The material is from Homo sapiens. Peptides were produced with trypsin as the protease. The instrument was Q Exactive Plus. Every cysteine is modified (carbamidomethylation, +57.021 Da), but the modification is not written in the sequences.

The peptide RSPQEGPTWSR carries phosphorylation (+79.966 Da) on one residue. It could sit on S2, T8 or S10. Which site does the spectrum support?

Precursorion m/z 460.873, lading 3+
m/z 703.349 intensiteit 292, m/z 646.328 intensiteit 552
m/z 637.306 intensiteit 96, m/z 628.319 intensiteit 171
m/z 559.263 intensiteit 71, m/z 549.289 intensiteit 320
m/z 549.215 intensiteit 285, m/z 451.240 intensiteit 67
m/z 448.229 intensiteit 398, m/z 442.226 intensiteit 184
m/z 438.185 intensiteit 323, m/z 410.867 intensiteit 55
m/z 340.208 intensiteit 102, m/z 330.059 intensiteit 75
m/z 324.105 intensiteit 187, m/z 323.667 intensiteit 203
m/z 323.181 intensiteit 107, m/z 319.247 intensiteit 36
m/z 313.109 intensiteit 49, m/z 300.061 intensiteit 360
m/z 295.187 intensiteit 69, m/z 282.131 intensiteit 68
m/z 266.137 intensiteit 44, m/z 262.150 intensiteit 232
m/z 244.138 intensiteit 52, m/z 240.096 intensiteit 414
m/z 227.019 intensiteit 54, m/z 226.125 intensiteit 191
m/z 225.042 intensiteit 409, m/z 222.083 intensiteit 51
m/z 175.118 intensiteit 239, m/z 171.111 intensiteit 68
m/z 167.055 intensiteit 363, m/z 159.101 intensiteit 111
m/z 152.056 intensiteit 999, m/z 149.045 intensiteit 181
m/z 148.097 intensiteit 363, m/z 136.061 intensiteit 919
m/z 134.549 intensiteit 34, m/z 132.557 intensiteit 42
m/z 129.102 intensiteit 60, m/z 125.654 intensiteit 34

With the modification at S2, the peptide reads RS(ph)PQEGPTWSR. ion(s): b4 at 549.215, y5 at 646.328 and y6 at 703.349 | fits: S2 | does not fit: T8. A modification at S2 accounts for y3 at 448.229, y5 at 646.328 and y6 at 703.349, whereas one at S10 does not.

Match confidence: secure, 99%
Peak assignments: 175.118 = y1, 226.125 = b4-H3PO4++, 244.138 = y2-H2O, 262.150 = y2, 266.137 = y4-H2O++, 323.181 = b3-H3PO4, 323.667 = y5++, 324.105 = b2, 448.229 = y3, 451.240 = b4-H3PO4, 549.215 = b4, 628.319 = y5-H2O, 637.306 = b6-H3PO4, 646.328 = y5, 703.349 = y6